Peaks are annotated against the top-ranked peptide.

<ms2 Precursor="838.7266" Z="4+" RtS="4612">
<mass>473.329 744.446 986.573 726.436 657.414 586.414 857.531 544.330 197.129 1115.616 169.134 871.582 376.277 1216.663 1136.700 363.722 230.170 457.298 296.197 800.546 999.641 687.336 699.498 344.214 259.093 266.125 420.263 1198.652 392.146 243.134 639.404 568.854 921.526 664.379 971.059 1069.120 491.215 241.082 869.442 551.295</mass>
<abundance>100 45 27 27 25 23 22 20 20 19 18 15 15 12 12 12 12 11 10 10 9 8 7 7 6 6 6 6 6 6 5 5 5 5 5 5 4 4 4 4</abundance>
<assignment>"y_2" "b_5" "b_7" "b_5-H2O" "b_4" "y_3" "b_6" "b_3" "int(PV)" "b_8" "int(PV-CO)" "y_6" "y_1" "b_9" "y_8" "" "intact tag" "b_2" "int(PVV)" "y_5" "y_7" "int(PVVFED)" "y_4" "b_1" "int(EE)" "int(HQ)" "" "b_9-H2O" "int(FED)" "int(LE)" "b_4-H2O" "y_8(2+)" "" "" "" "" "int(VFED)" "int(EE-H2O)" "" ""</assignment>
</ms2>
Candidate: [TMT6plex]-NLSLSLEETPVVFEDVTIHQATILPK[TMT6plex]
Posterior probability: 99%
Elemental formula: C147[13C]8H253N33[15N]2O46 | Monoisotopic mass: 3350.8743 Da | Cleavages seen: 17 of 25 | Order not shown by the fragments: P10-I18

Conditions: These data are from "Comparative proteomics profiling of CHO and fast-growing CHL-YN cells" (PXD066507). Sampled organism(s): Cricetulus griseus. Sample conditions: tmt channels: CHO-K1-IgG cells, CHL-YN-IgG cells, lung tissue (triplicates); fraction: 12. For digestion, trypsin was used. Precursors were fragmented using HCD; instrument: Orbitrap Fusion Lumos.